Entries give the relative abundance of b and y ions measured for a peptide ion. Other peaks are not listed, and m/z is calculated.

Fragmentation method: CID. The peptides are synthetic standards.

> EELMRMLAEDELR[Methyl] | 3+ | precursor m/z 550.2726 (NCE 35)
m/z=189.1346; RelativeIntensity=100; ann=y1
m/z=259.0925; RelativeIntensity=30; ann=b2
m/z=273.6477; RelativeIntensity=30; ann=y4^2
m/z=302.2187; RelativeIntensity=360; ann=y2
m/z=338.1690; RelativeIntensity=160; ann=y5^2
m/z=372.1765; RelativeIntensity=10; ann=b3
m/z=373.6876; RelativeIntensity=330; ann=y6^2
m/z=395.6830; RelativeIntensity=10; ann=b6^2
m/z=430.2296; RelativeIntensity=70; ann=y7^2
m/z=431.2613; RelativeIntensity=230; ann=y3
m/z=452.2250; RelativeIntensity=70; ann=b7^2
m/z=487.7435; RelativeIntensity=90; ann=b8^2
m/z=495.7499; RelativeIntensity=80; ann=y8^2
m/z=503.2170; RelativeIntensity=10; ann=b4
m/z=546.2882; RelativeIntensity=40; ann=y4
m/z=573.8004; RelativeIntensity=460; ann=y9^2
m/z=609.7783; RelativeIntensity=20; ann=b10^2
m/z=639.3207; RelativeIntensity=250; ann=y10^2
m/z=659.3181; RelativeIntensity=10; ann=b5
m/z=674.2996; RelativeIntensity=30; ann=b11^2
m/z=675.3308; RelativeIntensity=740; ann=y5
m/z=695.8627; RelativeIntensity=300; ann=y11^2
m/z=730.8416; RelativeIntensity=20; ann=b12^2
m/z=746.3679; RelativeIntensity=1000; ann=y6
m/z=760.3840; RelativeIntensity=10; ann=y12^2
m/z=790.3586; RelativeIntensity=10; ann=b6
m/z=859.4520; RelativeIntensity=50; ann=y7
m/z=903.4427; RelativeIntensity=20; ann=b7
m/z=974.4798; RelativeIntensity=10; ann=b8
m/z=990.4924; RelativeIntensity=10; ann=y8

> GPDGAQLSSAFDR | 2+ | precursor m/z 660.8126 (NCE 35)
m/z=270.1085; RelativeIntensity=150; ann=b3
m/z=290.1459; RelativeIntensity=40; ann=y2
m/z=327.1299; RelativeIntensity=50; ann=b4
m/z=341.6614; RelativeIntensity=20; ann=y6^2
m/z=398.1670; RelativeIntensity=120; ann=b5
m/z=437.2143; RelativeIntensity=130; ann=y3
m/z=508.2514; RelativeIntensity=190; ann=y4
m/z=526.2256; RelativeIntensity=130; ann=b6
m/z=583.7755; RelativeIntensity=10; ann=y11^2
m/z=595.2834; RelativeIntensity=370; ann=y5
m/z=632.3018; RelativeIntensity=70; ann=y12^2
m/z=639.3097; RelativeIntensity=220; ann=b7
m/z=682.3155; RelativeIntensity=1000; ann=y6
m/z=726.3417; RelativeIntensity=90; ann=b8
m/z=795.3995; RelativeIntensity=740; ann=y7
m/z=813.3737; RelativeIntensity=30; ann=b9
m/z=884.4108; RelativeIntensity=30; ann=b10
m/z=923.4581; RelativeIntensity=690; ann=y8
m/z=994.4952; RelativeIntensity=110; ann=y9
m/z=1031.4792; RelativeIntensity=50; ann=b11
m/z=1051.5167; RelativeIntensity=200; ann=y10
m/z=1146.5062; RelativeIntensity=70; ann=b12
m/z=1166.5437; RelativeIntensity=80; ann=y11

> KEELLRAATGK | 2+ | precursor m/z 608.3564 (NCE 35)
m/z=204.1343; RelativeIntensity=30; ann=y2
m/z=258.1448; RelativeIntensity=320; ann=b2
m/z=305.1819; RelativeIntensity=70; ann=y3
m/z=358.7243; RelativeIntensity=10; ann=y7^2
m/z=376.2191; RelativeIntensity=30; ann=y4
m/z=387.1874; RelativeIntensity=40; ann=b3
m/z=415.2664; RelativeIntensity=60; ann=y8^2
m/z=447.2562; RelativeIntensity=90; ann=y5
m/z=456.2691; RelativeIntensity=20; ann=b8^2
m/z=479.7876; RelativeIntensity=130; ann=y9^2
m/z=500.2715; RelativeIntensity=30; ann=b4
m/z=506.7929; RelativeIntensity=50; ann=b9^2
m/z=535.3036; RelativeIntensity=250; ann=b10^2
m/z=544.3090; RelativeIntensity=1000; ann=y10^2
m/z=603.3573; RelativeIntensity=30; ann=y6
m/z=613.3555; RelativeIntensity=20; ann=b5
m/z=716.4413; RelativeIntensity=140; ann=y7
m/z=769.4567; RelativeIntensity=70; ann=b6
m/z=829.5254; RelativeIntensity=220; ann=y8
m/z=840.4938; RelativeIntensity=40; ann=b7
m/z=911.5309; RelativeIntensity=140; ann=b8
m/z=958.5680; RelativeIntensity=290; ann=y9
m/z=1012.5786; RelativeIntensity=60; ann=b9
m/z=1069.6000; RelativeIntensity=660; ann=b10
m/z=1087.6106; RelativeIntensity=340; ann=y10